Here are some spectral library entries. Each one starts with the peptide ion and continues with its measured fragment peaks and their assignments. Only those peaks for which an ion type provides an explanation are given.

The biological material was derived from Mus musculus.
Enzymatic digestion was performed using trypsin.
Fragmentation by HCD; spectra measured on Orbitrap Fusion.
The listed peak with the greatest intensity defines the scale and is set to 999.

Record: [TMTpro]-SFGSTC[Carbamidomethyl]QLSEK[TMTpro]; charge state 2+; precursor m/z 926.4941
[305.216, 604] [intact tag]
[364.254, 228] [a1]
[392.249, 479] [b1]
[451.323, 932] [y1]
[539.318, 272] [b2]
[580.366, 371] [y2]
[667.398, 999] [y3]
[683.370, 371] [b4]
[780.481, 382] [y4]
[784.422, 288] [b5]
[917.491, 753] [p-H2O++]
[1072.512, 758] [b7]
[1185.593, 538] [b8]
[1256.654, 398] [y8]
Estimated probability: 99%